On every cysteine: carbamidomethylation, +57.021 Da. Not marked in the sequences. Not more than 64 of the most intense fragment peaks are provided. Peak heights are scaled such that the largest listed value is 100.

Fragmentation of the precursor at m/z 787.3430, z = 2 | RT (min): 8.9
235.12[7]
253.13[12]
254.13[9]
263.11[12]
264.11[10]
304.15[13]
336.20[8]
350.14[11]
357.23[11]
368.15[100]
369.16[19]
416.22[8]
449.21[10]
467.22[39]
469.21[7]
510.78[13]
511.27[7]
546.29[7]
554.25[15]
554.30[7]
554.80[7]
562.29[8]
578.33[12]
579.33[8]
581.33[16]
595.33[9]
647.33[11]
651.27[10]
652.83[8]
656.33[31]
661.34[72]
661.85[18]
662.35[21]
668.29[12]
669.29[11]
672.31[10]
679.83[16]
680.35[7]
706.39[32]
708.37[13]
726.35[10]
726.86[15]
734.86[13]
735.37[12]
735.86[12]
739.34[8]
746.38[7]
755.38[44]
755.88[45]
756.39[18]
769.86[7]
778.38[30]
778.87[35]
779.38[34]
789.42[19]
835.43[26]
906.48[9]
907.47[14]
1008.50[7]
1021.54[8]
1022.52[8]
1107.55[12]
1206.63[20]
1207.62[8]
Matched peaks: y2 (253.13), y3 (368.15), y4 (467.22), y5 (554.25), y6 (668.29), y7 (739.34), b3 (336.20), b5 (578.33), b6 (706.39), b7 (835.43), b8 (906.48), b9 2+ (510.78), b10 (1107.55), b11 (1206.63), b12 2+ (661.34), b13 2+ (734.86), y2-H2O (235.12), y3-H2O (350.14), y4-H2O (449.21), y6-NH3 (651.27), precursor-H2O 2+ (778.38), y3 isotope (369.16), b11 isotope (1207.62)
ID: TPHEIQEANSVDM[Oxidation]S - 99%
Formula: C63H100N18O27S
Error: -0.7 ppm
Explained intensity: 46%
Bonds covered: 10 of 13
Organism: Saccharomyces cerevisiae
Measured neutral mass: 1572.671 Da
Cleavage: one end was not made by the enzyme
Order taken from the database: T1-H3, E4-I5

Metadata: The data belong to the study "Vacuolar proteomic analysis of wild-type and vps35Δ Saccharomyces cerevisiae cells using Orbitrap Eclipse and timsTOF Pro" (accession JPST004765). Origin (species): Saccharomyces cerevisiae. Sample details: strain: BY4741; material: isolated vacuoles; genotype: wild type; time: stationary phase. Proteolysis was carried out with trypsin. The fragment scans are low resolution (about ±0.5 m/z).